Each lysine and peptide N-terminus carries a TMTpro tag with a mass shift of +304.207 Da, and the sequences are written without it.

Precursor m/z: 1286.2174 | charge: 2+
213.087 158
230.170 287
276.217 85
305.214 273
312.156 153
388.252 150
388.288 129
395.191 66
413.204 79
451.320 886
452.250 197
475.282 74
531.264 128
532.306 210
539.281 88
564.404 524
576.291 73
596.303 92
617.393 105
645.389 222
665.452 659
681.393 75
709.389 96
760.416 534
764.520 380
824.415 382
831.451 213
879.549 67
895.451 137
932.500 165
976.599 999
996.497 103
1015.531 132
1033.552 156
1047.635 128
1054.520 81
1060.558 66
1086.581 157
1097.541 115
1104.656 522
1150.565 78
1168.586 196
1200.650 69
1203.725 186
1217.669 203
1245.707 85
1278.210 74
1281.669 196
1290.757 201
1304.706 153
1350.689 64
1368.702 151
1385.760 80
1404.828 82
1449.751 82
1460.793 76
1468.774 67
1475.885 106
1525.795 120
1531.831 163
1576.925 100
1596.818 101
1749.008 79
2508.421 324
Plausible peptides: {"M(+15.99)SGIDATTALSVGAPDVTLK": "99%"}
PTMs: oxidation on M1 | Precursor error: +3.1 ppm | Cleavages seen: 19 of 19 | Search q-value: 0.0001 | Stretches of unproven order: none
Marked peaks: 451.320 = y1 | 564.404 = y2 | 665.452 = y3 | 764.520 = y4 | 879.549 = y5 | 976.599 = y6 | 1047.635 = y7 | 1104.656 = y8 | 1203.725 = y9 | 1290.757 = y10 | 452.250 = b1 | 539.281 = b2 | 596.303 = b3 | 709.389 = b4 | 824.415 = b5 | 895.451 = b6 | 996.497 = b7 | 1097.541 = b8 | 1168.586 = b9 | 1281.669 = b10 | 1368.702 = b11 | 475.282 = b2-CH4SO | 532.306 = b3-CH4SO | 645.389 = b4-CH4SO | 760.416 = b5-CH4SO | 831.451 = b6-CH4SO | 932.500 = b7-CH4SO | 1033.552 = b8-CH4SO | 1150.565 = b9-H2O | 1217.669 = b10-CH4SO | 1304.706 = b11-CH4SO | 1350.689 = b11-H2O | 1449.751 = b12-H2O | 1460.793 = b13-CH4SO | 1531.831 = b14-CH4SO | 681.393 = a4 | 213.087 = int(PD) | 312.156 = int(PDV) | 413.204 = int(PDVT) | 305.214 = tag ion

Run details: The origin of the sample is Mus musculus. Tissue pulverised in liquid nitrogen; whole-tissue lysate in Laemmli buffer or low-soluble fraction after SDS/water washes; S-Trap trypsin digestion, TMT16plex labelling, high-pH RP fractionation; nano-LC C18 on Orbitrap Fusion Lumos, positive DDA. The sample: strain: C57BL/6J; genotype: wild type; mixed in run: ages 6, 15, 24 and 30 months. The sample was digested using trypsin. The instrument was Orbitrap Fusion Lumos.